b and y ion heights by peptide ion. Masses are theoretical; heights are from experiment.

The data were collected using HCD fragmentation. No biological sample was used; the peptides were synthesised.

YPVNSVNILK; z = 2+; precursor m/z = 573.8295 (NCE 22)
1000.546:4 (b9+)
983.588:7 (y9+)
886.536:22 (y8+)
787.467:23 (y7+)
774.378:3 (b7+)
673.424:7 (y6+)
660.335:1 (b6+)
586.392:3 (y5+)
561.267:1 (b5+)
492.298:100 (y9++)
487.324:3 (y4+)
474.235:3 (b4+)
443.771:6 (y8++)
373.281:1 (y3+)
360.192:11 (b3+)
261.123:19 (b2+)
260.197:7 (y2+)
147.113:11 (y1+)

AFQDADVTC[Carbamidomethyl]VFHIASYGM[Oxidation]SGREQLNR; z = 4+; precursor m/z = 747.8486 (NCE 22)
1121.528:3 (y19++)
1071.004:2 (y18++)
990.989:2 (y17++)
941.455:5 (y16++)
924.094:56 (y24+++)
881.408:100 (y23+++)
867.921:3 (y15++)
843.065:37 (y22+++)
819.386:50 (y21+++)
799.391:5 (y14++)
781.044:22 (y20+++)
742.849:8 (y13++)
714.339:10 (y18+++)
707.331:4 (y12++)
663.815:2 (y11++)
660.995:3 (y17+++)
648.262:4 (b6+)
627.972:3 (y16+++)
582.283:1 (y10++)
578.950:2 (y15+++)
533.235:9 (b5+)
462.198:9 (b4+)
347.171:19 (b3+)
219.113:29 (b2+)
175.119:1 (y1+)

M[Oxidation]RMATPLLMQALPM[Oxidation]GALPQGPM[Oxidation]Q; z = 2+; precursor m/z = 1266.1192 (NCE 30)
1858.941:6 (b17+)
1373.710:19 (b12+)
1271.612:3 (y12+)
1260.626:4 (b11+)
1189.589:3 (b10+)
1158.528:16 (y11+)
1061.530:2 (b9+)
930.490:2 (b8+)
786.381:10 (y7+)
673.297:100 (y6+)
607.269:3 (b5+)
576.245:2 (y5+)
448.186:31 (y4+)
391.165:22 (y3+)
294.112:5 (y2+)
147.076:2 (y1+)

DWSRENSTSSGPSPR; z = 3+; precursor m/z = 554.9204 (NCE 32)
1207.497:3 (b11+)
1150.476:2 (b10+)
1063.444:6 (b9+)
976.412:12 (b8+)
875.364:23 (b7+)
788.332:25 (b6+)
687.342:100 (y7+)
681.324:83 (y13++)
674.289:8 (b5+)
637.808:5 (y12++)
600.310:92 (y6+)
545.247:6 (b4+)
513.278:84 (y5+)
488.710:1 (b8++)
456.257:81 (y4+)
438.186:9 (b7++)
394.670:5 (b6++)
389.146:2 (b3+)
359.204:16 (y3+)
344.175:2 (y7++)
302.114:23 (b2+)
300.659:4 (y6++)
272.172:14 (y2+)
257.143:10 (y5++)
228.632:36 (y4++)
175.119:7 (y1+)

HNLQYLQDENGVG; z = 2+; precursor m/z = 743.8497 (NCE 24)
1312.592:31 (b11+)
1255.570:9 (b10+)
1141.527:9 (b9+)
1012.485:7 (b8+)
994.448:3 (y9+)
897.458:25 (b7+)
769.399:22 (b6+)
718.300:3 (y7+)
706.334:6 (b12++)
656.799:100 (b11++)
656.315:15 (b5+)
571.267:5 (b9++)
493.252:17 (b4+)
252.109:2 (b2+)
175.108:3 (y2+)

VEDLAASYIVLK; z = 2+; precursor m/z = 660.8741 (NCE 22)
1221.672:10 (y11+)
1174.635:4 (b11+)
1092.630:96 (y10+)
1061.551:5 (b10+)
977.603:20 (y9+)
962.483:5 (b9+)
864.519:100 (y8+)
849.399:2 (b8+)
793.482:94 (y7+)
722.445:42 (y6+)
686.336:5 (b7+)
635.413:12 (y5+)
611.340:7 (y11++)
599.304:16 (b6+)
546.819:3 (y10++)
528.266:35 (b5+)
489.305:1 (y9++)
472.349:6 (y4+)
457.229:30 (b4+)
359.265:12 (y3+)
344.145:53 (b3+)
260.197:10 (y2+)
229.118:68 (b2+)
147.113:8 (y1+)